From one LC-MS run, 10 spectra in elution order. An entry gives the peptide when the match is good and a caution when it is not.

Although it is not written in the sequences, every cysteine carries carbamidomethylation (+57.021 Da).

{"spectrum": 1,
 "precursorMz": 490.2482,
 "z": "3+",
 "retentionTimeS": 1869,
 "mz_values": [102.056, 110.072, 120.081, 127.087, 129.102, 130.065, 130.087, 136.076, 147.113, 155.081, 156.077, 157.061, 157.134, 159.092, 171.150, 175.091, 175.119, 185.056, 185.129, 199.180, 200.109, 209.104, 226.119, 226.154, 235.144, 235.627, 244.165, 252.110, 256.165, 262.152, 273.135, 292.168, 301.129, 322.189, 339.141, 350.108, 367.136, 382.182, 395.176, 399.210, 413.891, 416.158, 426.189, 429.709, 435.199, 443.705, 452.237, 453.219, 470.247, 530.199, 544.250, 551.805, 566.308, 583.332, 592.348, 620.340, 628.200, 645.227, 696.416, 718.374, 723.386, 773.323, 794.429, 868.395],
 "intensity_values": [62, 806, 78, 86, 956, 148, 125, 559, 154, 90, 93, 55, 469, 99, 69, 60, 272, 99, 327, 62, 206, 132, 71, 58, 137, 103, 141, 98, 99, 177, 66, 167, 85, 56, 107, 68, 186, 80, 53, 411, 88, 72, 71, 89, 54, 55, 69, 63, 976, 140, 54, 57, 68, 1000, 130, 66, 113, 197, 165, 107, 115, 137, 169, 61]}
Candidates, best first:
#1 N[+0.9840]NHYDKILAHSR (likely)
#2 NN[+0.9840]HYDKILAHSR (long shot)
The site of the modification is ambiguous.
Neutral mass: 1467.723 Da
What each peak is (first sequence): y1 (175.119); y2 (262.152); y3 (399.210); y3(2+) (200.109); y4 (470.247); y4(2+) (235.627); y5 (583.332); y5(2+) (292.168); y6 (696.416); y9(2+) (551.805); y10(2+) (620.340); y10(3+) (413.891); b3 (367.136); b4 (530.199); b5 (645.227); b6 (773.323); b7(2+) (443.705); y3-17 (382.182); y4-18 (452.237); y4-17 (453.219); y5-17 (566.308); b3-17 (350.108); b5-17 (628.200); b7-18 (868.395); a3 (339.141); LA-28 internal (157.134); LA internal (185.129); AH internal (209.104); NH internal (252.110); HY-28 internal (273.135); HY internal (301.129); LAH internal (322.189); HYD internal (416.158); HYDK internal (544.250); H immonium (110.072); Y immonium (136.076)

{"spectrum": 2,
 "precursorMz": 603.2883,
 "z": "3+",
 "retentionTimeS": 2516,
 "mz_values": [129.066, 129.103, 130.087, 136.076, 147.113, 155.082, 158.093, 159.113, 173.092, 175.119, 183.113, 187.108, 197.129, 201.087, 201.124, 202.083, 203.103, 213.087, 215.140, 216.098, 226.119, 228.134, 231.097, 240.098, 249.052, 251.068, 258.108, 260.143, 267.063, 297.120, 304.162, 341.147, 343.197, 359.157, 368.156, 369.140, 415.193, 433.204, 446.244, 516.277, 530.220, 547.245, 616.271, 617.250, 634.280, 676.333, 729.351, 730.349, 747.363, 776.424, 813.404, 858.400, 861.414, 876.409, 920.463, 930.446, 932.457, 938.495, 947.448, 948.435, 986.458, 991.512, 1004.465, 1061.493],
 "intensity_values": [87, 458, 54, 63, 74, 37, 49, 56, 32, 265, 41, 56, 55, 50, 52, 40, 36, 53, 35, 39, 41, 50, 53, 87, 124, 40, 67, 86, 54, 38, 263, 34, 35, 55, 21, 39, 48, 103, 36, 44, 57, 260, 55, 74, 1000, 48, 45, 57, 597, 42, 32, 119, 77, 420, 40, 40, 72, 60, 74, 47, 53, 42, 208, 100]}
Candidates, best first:
#1 MKSVTEQGAELSNEER (near certain)
Mass error: +0.7 ppm; Neutral mass: 1806.843 Da
What each peak is: y1 (175.119); y2 (304.162); y3 (433.204); y4 (547.245); y5 (634.280); y6 (747.363); y7 (876.409); y8 (947.448); y9 (1004.465); b2 (260.143); b4 (446.244); b6 (676.333); b8 (861.414); b9 (932.457); b10 (1061.493); y1-17 (158.093); y3-18 (415.193); y4-17 (530.220); y5-18 (616.271); y5-17 (617.250); y6-18 (729.351); y7-18 (858.400); y9-18 (986.458); GA internal (129.066); SV-28 internal (159.113); AE-28 internal (173.092); VT-18 internal (183.113); SV internal (187.108); AE internal (201.087); VT internal (201.124); SN internal (202.083); TE-28 internal (203.103); TE-18 internal (213.087); TE internal (231.097); EQ-18 internal (240.098); EQ internal (258.108); TEQ-18 internal (341.147); TEQ internal (359.157)

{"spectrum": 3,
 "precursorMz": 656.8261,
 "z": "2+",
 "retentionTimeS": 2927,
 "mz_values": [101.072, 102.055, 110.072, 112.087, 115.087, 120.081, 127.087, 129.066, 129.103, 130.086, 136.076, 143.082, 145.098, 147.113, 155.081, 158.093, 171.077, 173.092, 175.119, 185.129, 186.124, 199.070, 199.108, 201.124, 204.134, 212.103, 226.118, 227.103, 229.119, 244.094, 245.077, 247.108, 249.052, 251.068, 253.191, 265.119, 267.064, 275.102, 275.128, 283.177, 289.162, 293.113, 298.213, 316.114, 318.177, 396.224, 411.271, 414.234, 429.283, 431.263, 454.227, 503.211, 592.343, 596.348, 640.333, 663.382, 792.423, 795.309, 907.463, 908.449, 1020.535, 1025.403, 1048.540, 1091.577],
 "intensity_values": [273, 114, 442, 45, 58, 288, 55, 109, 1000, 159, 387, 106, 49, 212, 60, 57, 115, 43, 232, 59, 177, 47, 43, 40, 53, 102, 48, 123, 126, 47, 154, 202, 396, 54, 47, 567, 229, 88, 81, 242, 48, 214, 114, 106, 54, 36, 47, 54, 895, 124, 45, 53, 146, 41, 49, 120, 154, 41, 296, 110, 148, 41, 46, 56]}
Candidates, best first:
#1 EYLDEAYPGKK (near certain)
Mass error: +2.3 ppm; Neutral mass: 1311.638 Da
What each peak is: y1 (147.113); y4 (429.283); y5 (592.343); y6 (663.382); y7 (792.423); y8 (907.463); y8(2+) (454.227); y9 (1020.535); b2 (293.113); y1-18 (129.103); y1-17 (130.086); y4-18 (411.271); b2-18 (275.102); b4-18 (503.211); a1 (102.055); a2 (265.119); PGK internal (283.177); DEA internal (316.114); Y immonium (136.076)

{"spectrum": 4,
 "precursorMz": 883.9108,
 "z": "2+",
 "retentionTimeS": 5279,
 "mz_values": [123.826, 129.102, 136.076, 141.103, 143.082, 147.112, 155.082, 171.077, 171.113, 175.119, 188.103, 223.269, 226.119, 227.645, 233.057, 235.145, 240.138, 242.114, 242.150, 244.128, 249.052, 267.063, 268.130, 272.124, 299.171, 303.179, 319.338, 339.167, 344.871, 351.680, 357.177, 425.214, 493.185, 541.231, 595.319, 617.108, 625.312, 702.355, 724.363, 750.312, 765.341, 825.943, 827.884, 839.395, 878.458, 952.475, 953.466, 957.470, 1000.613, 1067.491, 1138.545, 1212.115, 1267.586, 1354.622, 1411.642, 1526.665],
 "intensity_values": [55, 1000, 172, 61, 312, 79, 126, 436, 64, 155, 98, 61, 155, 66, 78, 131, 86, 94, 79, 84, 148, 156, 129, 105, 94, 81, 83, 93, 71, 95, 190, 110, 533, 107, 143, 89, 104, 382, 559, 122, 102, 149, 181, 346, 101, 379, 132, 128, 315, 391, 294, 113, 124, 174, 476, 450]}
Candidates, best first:
#1 [+42.0106]-AKNGSEADIDEGLYSR (very likely)
Mass error: -2.7 ppm; Neutral mass: 1765.807 Da
What each peak is: y1 (175.119); y3 (425.214); y5 (595.319); y6 (724.363); y7 (839.395); y8 (952.475); y9 (1067.491); y10 (1138.545); y11 (1267.586); y12 (1354.622); y13 (1411.642); b2 (242.150); b3-17 (339.167); Y immonium (136.076)

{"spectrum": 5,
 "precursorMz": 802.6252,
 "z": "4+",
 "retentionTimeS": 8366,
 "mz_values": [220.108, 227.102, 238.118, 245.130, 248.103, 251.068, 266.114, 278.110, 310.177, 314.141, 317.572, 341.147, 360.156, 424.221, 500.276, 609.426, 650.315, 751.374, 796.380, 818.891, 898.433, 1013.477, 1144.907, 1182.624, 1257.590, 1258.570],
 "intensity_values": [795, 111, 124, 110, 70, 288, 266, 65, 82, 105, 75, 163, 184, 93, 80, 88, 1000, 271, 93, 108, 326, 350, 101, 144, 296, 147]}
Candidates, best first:
#1 GAGGALFVHRDTPENNPDTPFDFTPENYK via the M+1 peak (toss-up)
#2 GAGGALFVHRDTPEN[+0.9840]NPDTPFDFTPENYK (long shot)
#3 GAGGALFVHRDTPENN[+0.9840]PDTPFDFTPENYK (long shot)
Neutral mass: 3206.472 Da (M+1 peak)
What each peak is (first sequence): y2 (310.177); y3 (424.221); y5 (650.315); y6 (751.374); y7 (898.433); y8 (1013.477); y10 (1257.590); b5 (314.141); b12 (1182.624); b16(2+) (818.891); y21-18(2+) (1258.570); PE internal (227.102); PF internal (245.130); PEN internal (341.147); PFD internal (360.156)

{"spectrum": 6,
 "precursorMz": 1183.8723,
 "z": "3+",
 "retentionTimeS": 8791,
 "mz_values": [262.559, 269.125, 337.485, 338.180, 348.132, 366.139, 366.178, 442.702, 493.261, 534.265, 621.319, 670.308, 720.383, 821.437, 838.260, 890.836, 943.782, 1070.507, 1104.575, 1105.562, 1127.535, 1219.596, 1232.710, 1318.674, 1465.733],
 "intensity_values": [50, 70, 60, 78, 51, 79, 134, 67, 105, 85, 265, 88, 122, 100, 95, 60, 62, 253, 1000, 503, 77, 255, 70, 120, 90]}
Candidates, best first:
#1 PPGNPAPTSNHGPDATEAEEDFVDPWTVQTSSAK (very likely)
Mass error: -0.5 ppm; Neutral mass: 3548.595 Da
What each peak is: y5 (493.261); y6 (621.319); y7 (720.383); y8 (821.437); y10 (1104.575); y11 (1219.596); y12 (1318.674); y13 (1465.733); b4 (366.178); b6 (534.265); b11 (1070.507); b12 (1127.535); b14(2+) (670.308); a4 (338.180); PGN internal (269.125)

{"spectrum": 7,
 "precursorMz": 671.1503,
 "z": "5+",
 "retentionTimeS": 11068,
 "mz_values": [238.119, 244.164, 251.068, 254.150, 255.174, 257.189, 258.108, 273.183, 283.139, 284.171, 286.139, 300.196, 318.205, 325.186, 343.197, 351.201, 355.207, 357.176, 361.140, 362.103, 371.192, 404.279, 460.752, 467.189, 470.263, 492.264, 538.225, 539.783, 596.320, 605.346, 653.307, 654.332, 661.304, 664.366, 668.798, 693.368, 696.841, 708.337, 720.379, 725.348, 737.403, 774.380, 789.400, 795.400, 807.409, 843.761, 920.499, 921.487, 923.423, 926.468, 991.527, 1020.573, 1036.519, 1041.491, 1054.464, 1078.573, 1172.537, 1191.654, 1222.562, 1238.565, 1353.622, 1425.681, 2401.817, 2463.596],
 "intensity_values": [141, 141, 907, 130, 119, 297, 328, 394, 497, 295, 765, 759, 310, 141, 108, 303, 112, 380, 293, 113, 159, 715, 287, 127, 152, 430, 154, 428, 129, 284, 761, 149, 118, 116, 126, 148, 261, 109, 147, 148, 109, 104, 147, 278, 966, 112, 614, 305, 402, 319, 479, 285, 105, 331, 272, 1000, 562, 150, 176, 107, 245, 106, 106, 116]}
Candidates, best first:
#1 [+42.0106]-GKKVADALTNAVAHVDDMPNALSALSDLHAHK (very likely)
Mass error: +3.3 ppm; Neutral mass: 3350.715 Da
What each peak is: y2 (284.171); y3 (355.207); y4 (492.264); y5 (605.346); y6 (720.379); y7 (807.409); y8 (920.499); y8(2+) (460.752); y9 (991.527); y10 (1078.573); y10(2+) (539.783); y11 (1191.654); y11(2+) (596.320); y14(2+) (737.403); y7-18 (789.400); b20-18(2+) (1036.519); ADA internal (258.108); PNA internal (283.139); VAD internal (286.139); ALSA internal (343.197); VADA internal (357.176); DDM internal (362.103); ADAL internal (371.192); HVDD internal (467.189)

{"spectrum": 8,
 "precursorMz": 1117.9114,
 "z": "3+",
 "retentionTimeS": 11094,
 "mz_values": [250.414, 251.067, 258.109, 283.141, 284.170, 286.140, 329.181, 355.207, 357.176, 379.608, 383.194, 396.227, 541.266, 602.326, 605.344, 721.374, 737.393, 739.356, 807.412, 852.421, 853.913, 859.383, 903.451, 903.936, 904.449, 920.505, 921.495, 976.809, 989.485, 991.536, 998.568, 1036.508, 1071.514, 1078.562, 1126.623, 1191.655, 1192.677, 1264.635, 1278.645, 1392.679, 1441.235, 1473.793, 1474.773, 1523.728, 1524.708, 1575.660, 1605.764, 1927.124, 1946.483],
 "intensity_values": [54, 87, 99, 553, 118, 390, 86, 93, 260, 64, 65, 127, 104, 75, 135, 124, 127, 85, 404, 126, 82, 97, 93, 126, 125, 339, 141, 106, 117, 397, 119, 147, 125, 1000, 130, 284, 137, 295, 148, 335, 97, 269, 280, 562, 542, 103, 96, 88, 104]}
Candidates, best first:
#1 [+42.0106]-GKKVADALTNAVAHVDDMPNALSALSDLHAHK (very likely)
Mass error: +2.5 ppm; Neutral mass: 3350.712 Da
What each peak is: y2 (284.170); y3 (355.207); y5 (605.344); y7 (807.412); y8 (920.505); y9 (991.536); y10 (1078.562); y11 (1191.655); y14 (1473.793); y14(2+) (737.393); y20(2+) (1071.514); y8-17 (903.451); b12-18 (1192.677); b20-18(2+) (1036.508); b25-17(2+) (1264.635); ADA internal (258.109); PNA internal (283.141); VAD internal (286.140); LTN internal (329.181); VADA internal (357.176); PNAL internal (396.227)

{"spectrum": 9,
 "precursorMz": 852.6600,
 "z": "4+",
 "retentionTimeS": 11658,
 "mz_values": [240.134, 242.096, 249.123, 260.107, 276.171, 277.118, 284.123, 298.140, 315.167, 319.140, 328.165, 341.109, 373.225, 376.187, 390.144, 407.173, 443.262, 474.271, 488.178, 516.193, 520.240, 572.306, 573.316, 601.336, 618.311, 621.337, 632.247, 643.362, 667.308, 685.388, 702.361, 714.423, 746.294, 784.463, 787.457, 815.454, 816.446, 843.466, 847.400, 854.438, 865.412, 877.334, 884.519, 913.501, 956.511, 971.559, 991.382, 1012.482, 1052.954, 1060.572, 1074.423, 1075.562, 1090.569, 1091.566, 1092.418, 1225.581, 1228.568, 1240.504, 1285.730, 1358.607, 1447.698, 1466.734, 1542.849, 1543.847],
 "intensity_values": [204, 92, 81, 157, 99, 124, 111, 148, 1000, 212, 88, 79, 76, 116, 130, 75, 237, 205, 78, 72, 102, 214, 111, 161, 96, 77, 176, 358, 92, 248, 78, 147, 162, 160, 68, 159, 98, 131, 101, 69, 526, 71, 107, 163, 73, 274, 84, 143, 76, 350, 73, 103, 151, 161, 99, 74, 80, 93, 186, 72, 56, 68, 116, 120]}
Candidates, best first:
#1 QMFGNADMNTFPTFKFEDPKFEVIEKPQA via the M+1 peak (very likely)
Neutral mass: 3406.611 Da (M+1 peak)
What each peak is: y3 (315.167); y4 (443.262); y5 (572.306); y6 (685.388); y7 (784.463); y8 (913.501); y9 (1060.572); y11 (1285.730); y11(2+) (643.362); y18(2+) (1075.562); b2 (260.107); b3 (407.173); y3-17 (298.140); b2-18 (242.096); b3-17 (390.144); b6-17 (632.247); b7-18 (746.294); b8-18 (877.334); b9-18 (991.382); b10-18 (1092.418); b18-17(2+) (1052.954); TF internal (249.123); FK internal (276.171); FE internal (277.118); FGN internal (319.140); PKF internal (373.225); FEV internal (376.187); PTFK internal (474.271); KFED internal (520.240); PKFEV internal (601.336); PTFKF internal (621.337); PKFEVI internal (714.423)

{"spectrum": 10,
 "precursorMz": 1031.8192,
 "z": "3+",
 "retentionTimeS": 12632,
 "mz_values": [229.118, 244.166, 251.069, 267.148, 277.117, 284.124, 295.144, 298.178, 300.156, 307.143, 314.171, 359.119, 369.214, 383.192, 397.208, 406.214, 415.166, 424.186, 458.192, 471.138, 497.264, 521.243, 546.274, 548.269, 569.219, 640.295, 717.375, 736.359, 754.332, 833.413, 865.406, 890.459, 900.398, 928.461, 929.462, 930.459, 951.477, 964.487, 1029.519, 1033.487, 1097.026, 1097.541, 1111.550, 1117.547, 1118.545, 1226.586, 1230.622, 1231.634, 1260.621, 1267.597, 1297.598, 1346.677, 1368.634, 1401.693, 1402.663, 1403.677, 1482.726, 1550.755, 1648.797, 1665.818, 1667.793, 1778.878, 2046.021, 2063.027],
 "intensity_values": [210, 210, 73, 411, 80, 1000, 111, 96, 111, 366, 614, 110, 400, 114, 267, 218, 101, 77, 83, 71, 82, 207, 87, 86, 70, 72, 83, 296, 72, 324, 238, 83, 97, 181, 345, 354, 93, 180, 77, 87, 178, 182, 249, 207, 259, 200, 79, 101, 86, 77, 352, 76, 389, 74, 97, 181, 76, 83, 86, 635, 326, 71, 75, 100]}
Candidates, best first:
#1 IAEVENDEMPADLPSLAADFVESKDVCK via the M+1 peak (likely)
#2 IAEVEN[+0.9840]DEMPADLPSLAADFVESKDVCK (long shot)
Deamidation and a 13C precursor both add about 1 Da.
Neutral mass: 3092.436 Da (M+1 peak)
What each peak is (first sequence): y2 (307.143); y3 (406.214); y4 (521.243); y6 (736.359); y7 (865.406); y8 (964.487); y9 (1111.550); y10 (1226.586); y11 (1297.598); y12 (1368.634); y15 (1665.818); y15(2+) (833.413); y16 (1778.878); y20(2+) (1097.026); b3 (314.171); b8 (900.398); y11-18(2+) (640.295); y14-18 (1550.755); y15-17 (1648.797); y23-17(2+) (1267.597); b7-17 (754.332); EV internal (229.118); PAD internal (284.124); LPS internal (298.178); AEV internal (300.156); END internal (359.119); PSLA internal (369.214); PADL internal (397.208); MPAD internal (415.166); VEND internal (458.192)

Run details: Sample species: Homo sapiens. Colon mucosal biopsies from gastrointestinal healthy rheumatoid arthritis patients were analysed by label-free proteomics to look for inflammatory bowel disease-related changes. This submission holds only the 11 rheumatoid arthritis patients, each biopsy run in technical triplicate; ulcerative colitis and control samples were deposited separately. Tandem mass spectra were obtained by HCD.